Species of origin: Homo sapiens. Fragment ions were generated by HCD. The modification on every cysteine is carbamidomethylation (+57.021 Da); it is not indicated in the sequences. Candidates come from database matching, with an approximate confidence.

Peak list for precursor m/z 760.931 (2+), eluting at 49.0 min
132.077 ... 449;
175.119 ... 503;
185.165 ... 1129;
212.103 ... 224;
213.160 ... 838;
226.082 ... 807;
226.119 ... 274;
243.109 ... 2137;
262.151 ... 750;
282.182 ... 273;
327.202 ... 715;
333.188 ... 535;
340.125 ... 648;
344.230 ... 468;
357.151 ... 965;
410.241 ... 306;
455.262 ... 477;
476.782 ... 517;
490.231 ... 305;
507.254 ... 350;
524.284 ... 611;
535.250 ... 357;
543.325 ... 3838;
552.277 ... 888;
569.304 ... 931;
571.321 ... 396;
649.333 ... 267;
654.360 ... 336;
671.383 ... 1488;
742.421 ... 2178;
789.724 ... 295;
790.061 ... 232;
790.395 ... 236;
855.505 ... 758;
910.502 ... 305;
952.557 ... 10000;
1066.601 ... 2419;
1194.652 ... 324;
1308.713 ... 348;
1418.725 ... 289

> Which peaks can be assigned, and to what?
175.119: y1+ | 262.151: y2+ | 333.188: y3+ | 543.325: y5+ | 671.383: y6+ | 742.421: y7+ | 855.505: y8+ | 952.557: y9+ | 476.782: y9++ | 1066.601: y10+ | 1194.652: y11+ | 1308.713: y12+ | 213.160: b2+ | 327.202: b3+ | 455.262: b4+ | 569.304: b5+ | 654.360: y6-NH3+ | 552.277: b5-NH3+ | 649.333: b6-NH3+ | 185.165: a2+ | 212.103: int(NP) | 226.119: int(QP) | 243.109: int(NQ) | 282.182: int(PIA) | 357.151: int(NQN) | 410.241: int(PIAQ)

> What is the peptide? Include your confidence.
LVNQNPIAQPLASR
Match confidence: very high
Runners-up: none

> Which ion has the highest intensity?
At m/z 952.557: y9+, corresponding to the last 9 residues (PIAQPLASR), charge 1+.

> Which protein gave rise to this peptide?
H/ACA ribonucleoprotein complex subunit 2 (NHP2, Q9NX24), residues 28 to 41.

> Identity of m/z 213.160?
You are looking at b2+ at m/z 213.160, which corresponds to the first 2 residues (LV), charge 1+.